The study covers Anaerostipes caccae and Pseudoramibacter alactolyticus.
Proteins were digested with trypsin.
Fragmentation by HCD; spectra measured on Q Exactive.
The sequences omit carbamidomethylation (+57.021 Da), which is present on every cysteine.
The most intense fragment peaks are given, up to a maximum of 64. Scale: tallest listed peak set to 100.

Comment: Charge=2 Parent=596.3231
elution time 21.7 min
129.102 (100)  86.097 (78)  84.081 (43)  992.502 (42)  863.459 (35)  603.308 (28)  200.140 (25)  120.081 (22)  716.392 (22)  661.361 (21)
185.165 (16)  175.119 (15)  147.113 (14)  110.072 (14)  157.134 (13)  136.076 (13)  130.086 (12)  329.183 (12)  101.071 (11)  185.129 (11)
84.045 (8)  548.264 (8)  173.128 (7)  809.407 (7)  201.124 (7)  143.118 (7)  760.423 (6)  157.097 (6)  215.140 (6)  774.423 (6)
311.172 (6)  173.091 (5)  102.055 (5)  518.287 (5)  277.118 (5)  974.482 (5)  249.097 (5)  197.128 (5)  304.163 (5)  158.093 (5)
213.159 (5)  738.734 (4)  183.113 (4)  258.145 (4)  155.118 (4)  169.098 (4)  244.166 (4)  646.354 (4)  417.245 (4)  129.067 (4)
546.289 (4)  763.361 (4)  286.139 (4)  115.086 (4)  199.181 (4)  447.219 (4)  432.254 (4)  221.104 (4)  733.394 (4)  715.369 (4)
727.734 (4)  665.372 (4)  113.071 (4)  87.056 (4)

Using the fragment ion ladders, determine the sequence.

The precursor at m/z 596.3231, charge 2+, has a neutral mass of 1190.632 Da.

The y series goes from the C-terminus, and its starting value is water plus a proton (19.018):
y1 175.119: +156.101 = R
y2 304.163: +129.044 = E
y3 417.245: +113.082 = L/I
y4 546.289: +129.044 = E
y5 603.308: +57.019 = G
y6 716.392: +113.084 = L/I
y7 863.459: +147.067 = F
y8 992.502: +129.043 = E
Last y ion to whole peptide (MH+): 199.14 = a gap consistent with A + K

Reading the b ions from the N-terminus, with a proton (1.007) as the start:
b2 200.140: +199.133 = a gap consistent with A + K
b3 329.183: +129.043 = E
b ion 646.354: +317.171 = a gap (residues unknown)

That gives [gap 199.133]EFLGELER; these steps do not settle the rest. L stands for leucine or isoleucine, which have the same mass.

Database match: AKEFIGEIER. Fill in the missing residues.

199.133 = AK (calculated 199.132)
Whole peptide: calculated 1190.630 Da, measured 1190.632.

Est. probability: 0.99
Labelled peaks:
  84.045 Imm-E-18
  84.081 Imm-K-17
  86.097 Imm-L/I
  102.055 Imm-E
  120.081 Imm-F
  158.093 y1-17
  175.119 y1
  183.113 b2-17
  200.140 b2
  258.145 internal KE
  277.118 internal EF
  304.163 y2
  311.172 b3-18
  329.183 b3
  417.245 y3
  546.289 y4
  603.308 y5
  646.354 b6
  716.392 y6
  863.459 y7
  974.482 y8-18
  992.502 y8